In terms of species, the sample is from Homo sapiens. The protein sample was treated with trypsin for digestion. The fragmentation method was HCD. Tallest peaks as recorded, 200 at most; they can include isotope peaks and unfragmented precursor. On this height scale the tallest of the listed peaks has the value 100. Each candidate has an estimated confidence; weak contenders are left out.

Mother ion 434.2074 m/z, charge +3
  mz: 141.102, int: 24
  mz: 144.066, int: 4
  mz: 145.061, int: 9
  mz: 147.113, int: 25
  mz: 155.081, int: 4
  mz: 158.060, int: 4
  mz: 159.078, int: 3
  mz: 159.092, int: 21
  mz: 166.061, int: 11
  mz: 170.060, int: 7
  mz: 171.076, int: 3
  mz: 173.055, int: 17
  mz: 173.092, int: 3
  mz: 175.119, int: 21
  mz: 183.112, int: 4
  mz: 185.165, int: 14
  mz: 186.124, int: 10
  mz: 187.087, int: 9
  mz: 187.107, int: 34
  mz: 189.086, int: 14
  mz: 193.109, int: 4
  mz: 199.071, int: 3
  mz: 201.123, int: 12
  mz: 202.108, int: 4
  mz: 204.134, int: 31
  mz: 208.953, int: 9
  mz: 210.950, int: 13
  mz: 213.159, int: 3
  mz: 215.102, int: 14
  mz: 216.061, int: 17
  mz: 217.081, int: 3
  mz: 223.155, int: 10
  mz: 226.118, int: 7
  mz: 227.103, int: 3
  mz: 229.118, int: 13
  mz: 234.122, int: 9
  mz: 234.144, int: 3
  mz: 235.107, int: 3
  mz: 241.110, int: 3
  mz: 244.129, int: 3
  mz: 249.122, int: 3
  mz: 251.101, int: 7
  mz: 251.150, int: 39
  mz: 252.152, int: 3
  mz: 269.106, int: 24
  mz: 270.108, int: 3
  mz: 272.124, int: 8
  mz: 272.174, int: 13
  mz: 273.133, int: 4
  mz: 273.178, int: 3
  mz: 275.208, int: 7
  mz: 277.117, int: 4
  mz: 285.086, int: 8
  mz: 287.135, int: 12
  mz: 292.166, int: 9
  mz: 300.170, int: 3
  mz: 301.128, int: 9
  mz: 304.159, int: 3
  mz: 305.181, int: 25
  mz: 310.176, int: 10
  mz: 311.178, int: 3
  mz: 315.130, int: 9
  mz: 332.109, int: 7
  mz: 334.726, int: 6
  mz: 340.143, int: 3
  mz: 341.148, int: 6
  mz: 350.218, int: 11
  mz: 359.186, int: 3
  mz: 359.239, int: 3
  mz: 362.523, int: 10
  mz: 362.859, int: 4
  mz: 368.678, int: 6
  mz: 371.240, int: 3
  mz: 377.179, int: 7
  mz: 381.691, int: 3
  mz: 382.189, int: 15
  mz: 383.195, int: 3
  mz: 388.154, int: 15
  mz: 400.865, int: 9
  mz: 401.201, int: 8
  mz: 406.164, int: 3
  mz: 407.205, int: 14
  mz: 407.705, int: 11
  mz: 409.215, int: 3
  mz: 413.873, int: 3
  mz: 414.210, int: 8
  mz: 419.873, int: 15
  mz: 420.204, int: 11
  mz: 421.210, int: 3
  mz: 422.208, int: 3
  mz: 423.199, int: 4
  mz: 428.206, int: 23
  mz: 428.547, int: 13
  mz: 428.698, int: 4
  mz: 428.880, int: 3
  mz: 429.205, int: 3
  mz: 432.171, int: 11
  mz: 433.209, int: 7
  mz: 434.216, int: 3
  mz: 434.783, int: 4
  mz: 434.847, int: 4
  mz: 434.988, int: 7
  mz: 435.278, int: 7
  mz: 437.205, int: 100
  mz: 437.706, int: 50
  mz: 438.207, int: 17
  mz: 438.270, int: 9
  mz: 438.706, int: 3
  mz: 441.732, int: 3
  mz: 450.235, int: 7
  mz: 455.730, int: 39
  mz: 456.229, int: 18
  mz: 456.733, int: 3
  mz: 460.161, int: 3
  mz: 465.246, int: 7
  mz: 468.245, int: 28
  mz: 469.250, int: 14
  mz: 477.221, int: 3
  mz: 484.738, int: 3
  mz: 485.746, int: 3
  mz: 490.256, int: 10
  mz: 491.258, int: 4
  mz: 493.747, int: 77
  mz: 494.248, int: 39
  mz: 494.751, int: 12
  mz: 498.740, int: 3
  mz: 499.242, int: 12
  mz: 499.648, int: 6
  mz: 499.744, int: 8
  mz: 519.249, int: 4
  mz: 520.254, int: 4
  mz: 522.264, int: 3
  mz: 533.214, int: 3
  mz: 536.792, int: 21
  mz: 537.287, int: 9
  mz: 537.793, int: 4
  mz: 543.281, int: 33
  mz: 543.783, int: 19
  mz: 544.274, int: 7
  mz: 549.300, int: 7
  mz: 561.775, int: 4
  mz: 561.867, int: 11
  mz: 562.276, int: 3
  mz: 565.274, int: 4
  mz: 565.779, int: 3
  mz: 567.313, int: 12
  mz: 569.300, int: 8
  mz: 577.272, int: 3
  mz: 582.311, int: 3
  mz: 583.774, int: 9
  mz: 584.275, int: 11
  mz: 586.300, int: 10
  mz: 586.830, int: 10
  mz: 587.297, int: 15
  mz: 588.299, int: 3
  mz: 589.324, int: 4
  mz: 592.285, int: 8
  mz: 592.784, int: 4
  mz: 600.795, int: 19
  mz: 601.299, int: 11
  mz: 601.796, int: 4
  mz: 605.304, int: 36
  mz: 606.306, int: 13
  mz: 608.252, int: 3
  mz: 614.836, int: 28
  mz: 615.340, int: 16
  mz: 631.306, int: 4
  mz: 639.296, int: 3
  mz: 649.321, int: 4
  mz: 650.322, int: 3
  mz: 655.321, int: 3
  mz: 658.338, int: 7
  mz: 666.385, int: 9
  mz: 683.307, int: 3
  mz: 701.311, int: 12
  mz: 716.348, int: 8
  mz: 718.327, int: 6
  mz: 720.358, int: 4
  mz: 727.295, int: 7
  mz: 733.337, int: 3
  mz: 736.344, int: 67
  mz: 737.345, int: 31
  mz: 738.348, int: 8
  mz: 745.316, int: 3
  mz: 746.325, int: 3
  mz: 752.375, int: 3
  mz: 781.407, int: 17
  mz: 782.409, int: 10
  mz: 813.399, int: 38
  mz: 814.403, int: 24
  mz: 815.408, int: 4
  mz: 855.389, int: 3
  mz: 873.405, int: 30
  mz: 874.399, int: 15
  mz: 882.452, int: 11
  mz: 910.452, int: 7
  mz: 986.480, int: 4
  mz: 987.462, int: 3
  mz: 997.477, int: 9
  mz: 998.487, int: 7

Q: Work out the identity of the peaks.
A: 147.11 is y1 +K, 204.13 is y2 +G, 305.18 is y3 +T, 468.25 is y4 +Y, 605.30 is y5 +H, 736.34 is y6 +M, 368.68 is y6²⁺, 873.41 is y7 +H, 437.21 is y7²⁺, 986.48 is y8 +L, 493.75 is y8²⁺, 543.28 is y9²⁺ +V, 362.52 is y9³⁺, 600.80 is y10²⁺ +D, 400.87 is y10³⁺, 216.06 is b2 +(carb)-GD, 315.13 is b3 +V, 565.27 is b5 +LH, 186.12 is y2-H2O, 187.11 is y2-NH3, 450.24 is y4-H2O, 587.30 is y5-H2O, 718.33 is y6-H2O, 855.39 is y7-H2O, 484.74 is y8-H2O²⁺, 592.29 is y10-NH3²⁺, 287.14 is a3, 159.08 is TG internal, 185.17 is VL-CO internal, 213.16 is VL internal, 215.10 is DV internal, 223.16 is LH-CO internal, 241.11 is HM-CO internal, 251.15 is LH internal, 269.11 is HM internal, 273.13 is HY-CO internal, 301.13 is HY internal, 350.22 is VLH internal, 382.19 is LHM internal, 406.16 is HMH internal, 432.17 is MHY internal, 465.25 is DVLH internal, 519.25 is LHMH internal, 533.21 is MHYT internal, 252.15 is LH internal iso1, 270.11 is HM internal iso1, 362.86 is y9³⁺ iso1, 383.20 is LHM internal iso1, 401.20 is y10³⁺ iso1, 437.71 is y7²⁺ iso1, 438.21 is y7²⁺ iso2, 438.71 is y7²⁺ iso3, 469.25 is y4 iso1, 494.25 is y8²⁺ iso1, 494.75 is y8²⁺ iso2, 543.78 is y9²⁺ iso1, 588.30 is y5-H2O iso1, 592.78 is y10-NH3²⁺ iso1, 601.30 is y10²⁺ iso1, 601.80 is y10²⁺ iso2, 606.31 is y5 iso1, 737.35 is y6 iso1, 738.35 is y6 iso2

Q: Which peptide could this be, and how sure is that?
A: (carb)-GDVLHMHYTGK
Confidence: 99%